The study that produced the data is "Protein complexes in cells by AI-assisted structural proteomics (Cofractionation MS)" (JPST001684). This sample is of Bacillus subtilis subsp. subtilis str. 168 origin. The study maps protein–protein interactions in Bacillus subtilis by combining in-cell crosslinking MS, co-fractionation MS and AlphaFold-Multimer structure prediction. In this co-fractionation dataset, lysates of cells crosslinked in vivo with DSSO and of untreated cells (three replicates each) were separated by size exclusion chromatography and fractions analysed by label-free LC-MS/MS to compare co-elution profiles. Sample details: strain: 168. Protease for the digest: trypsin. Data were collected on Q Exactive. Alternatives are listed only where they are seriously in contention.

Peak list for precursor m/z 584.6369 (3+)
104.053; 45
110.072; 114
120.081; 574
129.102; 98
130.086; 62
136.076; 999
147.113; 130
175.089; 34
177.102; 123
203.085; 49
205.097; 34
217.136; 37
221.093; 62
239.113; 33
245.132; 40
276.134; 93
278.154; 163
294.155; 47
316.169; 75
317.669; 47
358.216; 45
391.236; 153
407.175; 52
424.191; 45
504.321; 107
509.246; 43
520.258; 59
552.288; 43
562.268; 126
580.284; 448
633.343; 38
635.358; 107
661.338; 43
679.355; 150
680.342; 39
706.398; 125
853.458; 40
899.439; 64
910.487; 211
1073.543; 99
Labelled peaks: 136.08 -> Imm-Y, 120.08 -> Imm-F, 580.28 -> b6, 910.49 -> y8, 278.15 -> y2, 391.24 -> y3, 679.36 -> b7, 147.11 -> y1, 562.27 -> b6-H2O, 706.40 -> y6, 177.10 -> internal GF-CO, 110.07 -> Imm-H, 635.36 -> y5, 504.32 -> y4, 1073.54 -> y9, 129.10 -> a2, 276.13 -> internal GFA, 316.17 -> internal AMI, 899.44 -> b9, 130.09 -> y1-NH3, 221.09 -> internal YG, 407.18 -> internal GFAM, 203.09 -> internal AM, 294.16 -> b3, 104.05 -> Imm-M, 358.22 -> internal MIL, 424.19 -> internal HTNA, 661.34 -> b7-H2O, 552.29 -> a6, 509.25 -> b5, 245.13 -> internal MI, 853.46 -> y7, 217.14 -> internal MI-CO, 175.09 -> internal AM-CO, 205.10 -> internal GF, 239.11 -> internal HT
Putative IDs: {"GVHTNAVYGFAMILMK": "firm, 99%"}
Calculated monoisotopic mass: 1750.8899 Da; Precursor mass error: -0.6 ppm; Share of listed intensity explained: 96%; Protein: DNA polymerase I (polA, O34996); Location: 31-46; Neutral mass: 1750.889 Da